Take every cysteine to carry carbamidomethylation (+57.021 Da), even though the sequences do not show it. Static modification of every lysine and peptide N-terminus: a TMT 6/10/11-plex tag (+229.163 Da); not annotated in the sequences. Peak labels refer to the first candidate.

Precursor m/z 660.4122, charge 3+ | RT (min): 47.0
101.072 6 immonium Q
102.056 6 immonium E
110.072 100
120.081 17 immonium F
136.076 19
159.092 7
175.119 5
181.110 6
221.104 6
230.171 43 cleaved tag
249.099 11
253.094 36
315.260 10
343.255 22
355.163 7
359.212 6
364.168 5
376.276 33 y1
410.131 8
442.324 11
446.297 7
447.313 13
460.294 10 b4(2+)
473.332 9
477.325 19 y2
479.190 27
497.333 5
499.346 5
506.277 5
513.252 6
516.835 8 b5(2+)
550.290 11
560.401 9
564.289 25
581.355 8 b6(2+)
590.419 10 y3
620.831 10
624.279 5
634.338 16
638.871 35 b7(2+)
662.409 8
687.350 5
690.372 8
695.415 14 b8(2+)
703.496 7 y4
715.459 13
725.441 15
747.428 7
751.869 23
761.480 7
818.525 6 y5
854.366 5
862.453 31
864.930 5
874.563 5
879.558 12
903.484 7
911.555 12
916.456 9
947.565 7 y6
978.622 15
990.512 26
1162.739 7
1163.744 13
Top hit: KGQFIEDLITK
Match probability: 0.99
Other possibilities: -
Mods: only the fixed ones | Molecular formula: C83[13C]12H158N17[15N]3O24 | Calculated monoisotopic mass: 1978.2071 Da | Error: +3.8 ppm | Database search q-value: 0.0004 | Source protein: Thyroid hormone receptor interactor 4 (Trip4, A0ABK0LWZ7) | Location: 215-225 | Observed mass: 1978.215 Da
Another precursor seems to contribute: IVGYVLAK (2+, m/z 660.94): b2 442.324, y2 447.313, b3 499.346, y3 560.401, b4 662.409, b5 761.480, b6 874.563, y6 879.558, y7 978.622

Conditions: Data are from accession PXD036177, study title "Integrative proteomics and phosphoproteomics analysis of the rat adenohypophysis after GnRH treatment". Taxonomy: Rattus norvegicus. Conditions of this sample: material: adenohypophysis; multiplexed conditions: negative control and GnRH (gonadorelin) treated. Enzymatic digestion was performed using trypsin. Acquisition details: instrument Q Exactive HF, fragmentation HCD.